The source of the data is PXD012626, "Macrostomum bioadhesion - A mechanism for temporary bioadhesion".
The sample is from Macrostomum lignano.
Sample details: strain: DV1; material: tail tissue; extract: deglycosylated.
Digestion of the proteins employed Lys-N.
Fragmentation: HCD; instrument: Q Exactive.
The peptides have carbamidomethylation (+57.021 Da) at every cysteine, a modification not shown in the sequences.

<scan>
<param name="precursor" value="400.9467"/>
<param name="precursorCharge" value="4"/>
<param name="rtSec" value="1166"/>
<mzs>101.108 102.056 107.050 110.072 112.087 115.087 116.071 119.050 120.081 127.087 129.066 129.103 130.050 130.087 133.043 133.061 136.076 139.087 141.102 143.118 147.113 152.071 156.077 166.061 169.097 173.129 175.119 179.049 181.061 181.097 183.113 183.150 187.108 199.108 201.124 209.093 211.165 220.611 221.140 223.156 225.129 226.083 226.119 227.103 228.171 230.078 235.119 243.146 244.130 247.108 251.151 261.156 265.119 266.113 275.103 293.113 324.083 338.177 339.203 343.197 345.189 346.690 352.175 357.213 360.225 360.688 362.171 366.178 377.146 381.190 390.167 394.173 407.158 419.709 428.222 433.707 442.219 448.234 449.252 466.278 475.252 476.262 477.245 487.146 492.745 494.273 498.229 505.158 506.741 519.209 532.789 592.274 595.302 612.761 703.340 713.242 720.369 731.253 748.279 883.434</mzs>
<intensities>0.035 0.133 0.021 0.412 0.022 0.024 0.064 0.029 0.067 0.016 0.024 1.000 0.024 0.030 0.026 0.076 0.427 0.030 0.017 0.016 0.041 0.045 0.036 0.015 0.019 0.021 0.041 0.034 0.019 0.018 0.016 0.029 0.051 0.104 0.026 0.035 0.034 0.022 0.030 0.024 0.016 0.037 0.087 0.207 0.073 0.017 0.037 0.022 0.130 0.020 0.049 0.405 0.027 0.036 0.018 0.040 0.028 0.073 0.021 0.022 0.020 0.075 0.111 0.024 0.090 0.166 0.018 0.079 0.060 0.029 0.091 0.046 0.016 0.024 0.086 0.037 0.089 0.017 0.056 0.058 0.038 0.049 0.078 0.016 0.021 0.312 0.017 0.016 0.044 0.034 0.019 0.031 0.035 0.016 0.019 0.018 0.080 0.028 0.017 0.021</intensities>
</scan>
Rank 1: KDLHPEYENDVKN (0.99)
Mods: none
Theoretical neutral mass: 1599.7529 Da
Error: +3.0 ppm
Share of listed intensity explained: 57%
Bonds covered: 10 of 12
Neutral mass: 1599.758 Da
Order taken from the database: K1-D2, P5-E6
Peak assignments:
* 101.108 = a1
* 102.056 = Imm-E
* 110.072 = Imm-H
* 133.061 = y1
* 136.076 = Imm-Y
* 223.156 = int(LH-28)
* 226.119 = b2-18
* 227.103 = b2-17
* 228.171 = int(VK)
* 230.078 = int(ND)
* 235.119 = int(HP)
* 243.146 = y2-18
* 244.130 = b2
* 251.151 = int(LH)
* 261.156 = y2
* 265.119 = int(EY-28)
* 275.103 = int(EY-18)
* 293.113 = int(EY)
* 339.203 = b3-18
* 343.197 = y3-17
* 352.175 = b6-17(2+)
* 357.213 = b3
* 360.225 = y3
* 360.688 = b6(2+)
* 366.178 = int(DLH)
* 390.167 = int(PEY)
* 407.158 = int(YEN)
* 433.707 = b7-17(2+)
* 442.219 = b7(2+)
* 466.278 = a4
* 475.252 = y4
* 476.262 = b4-18
* 477.245 = b4-17
* 494.273 = b4
* 498.229 = b8-17(2+)
* 506.741 = b8(2+)
* 519.209 = int(PEYE)
* 612.761 = b10-17(2+)
* 703.340 = b6-17
* 720.369 = b6
* 748.279 = int(PEYEND)
* 883.434 = b7